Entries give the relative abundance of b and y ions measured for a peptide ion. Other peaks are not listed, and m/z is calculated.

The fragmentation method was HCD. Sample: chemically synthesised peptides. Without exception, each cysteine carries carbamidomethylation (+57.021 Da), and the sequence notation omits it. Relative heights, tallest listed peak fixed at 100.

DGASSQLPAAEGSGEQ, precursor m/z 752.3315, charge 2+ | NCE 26
845.364 ... 100 <y9>
147.076 ... 44 <y1>
659.299 ... 43 <b7>
477.194 ... 16 <y5>
546.215 ... 15 <b6>
606.237 ... 13 <y6>
677.274 ... 11 <y7>
958.448 ... 11 <y10>
331.125 ... 10 <b4>
244.093 ... 7 <b3>
898.427 ... 6 <b10>
1027.469 ... 6 <b11>
333.140 ... 5 <y3>
420.173 ... 4 <y4>
1357.587 ... 4 <b15>
173.056 ... 3 <b2>
276.119 ... 3 <y2>
748.311 ... 3 <y8>
418.157 ... 2 <b5>
1171.523 ... 2 <b13>
1228.544 ... 2 <b14>
1260.570 ... 2 <y13>
1084.491 ... 1 <b12>

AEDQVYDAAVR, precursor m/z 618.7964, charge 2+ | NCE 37
694.352 ... 100 <y6>
416.262 ... 68 <y4>
793.420 ... 47 <y7>
201.087 ... 41 <b2>
531.289 ... 29 <y5>
1036.506 ... 24 <y9>
175.119 ... 22 <y1>
316.114 ... 15 <b3>
921.479 ... 13 <y8>
345.224 ... 8 <y3>
444.173 ... 7 <b4>
274.187 ... 5 <y2>
543.241 ... 2 <b5>

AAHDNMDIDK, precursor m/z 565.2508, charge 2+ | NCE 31
494.214 ... 100 <y8²⁺>
850.361 ... 37 <y7>
262.140 ... 29 <y2>
147.113 ... 26 <y1>
755.278 ... 20 <b7>
280.140 ... 18 <b3>
529.732 ... 16 <y9²⁺>
375.224 ... 14 <y3>
735.334 ... 14 <y6>
395.167 ... 11 <b4>
509.210 ... 9 <b5>
143.081 ... 7 <b2>
640.251 ... 7 <b6>
983.389 ... 6 <b9>
987.420 ... 5 <y8>

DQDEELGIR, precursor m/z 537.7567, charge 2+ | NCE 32
831.421 ... 100 <y7>
345.224 ... 40 <y3>
716.394 ... 32 <y6>
244.093 ... 31 <b2>
458.309 ... 30 <y4>
587.351 ... 30 <y5>
175.119 ... 17 <y1>
359.120 ... 9 <b3>
288.203 ... 5 <y2>
488.162 ... 2 <b4>
617.205 ... 1 <b5>

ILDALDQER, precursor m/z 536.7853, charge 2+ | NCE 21
846.395 ... 100 <y7>
227.175 ... 84 <b2>
547.247 ... 31 <y4>
342.202 ... 23 <b3>
660.331 ... 20 <y5>
413.239 ... 19 <b4>
731.368 ... 16 <y6>
959.479 ... 12 <y8>
480.243 ... 11 <y8²⁺>
526.324 ... 10 <b5>
432.220 ... 6 <y3>
423.701 ... 4 <y7²⁺>
175.119 ... 3 <y1>
304.162 ... 3 <y2>
641.350 ... 2 <b6>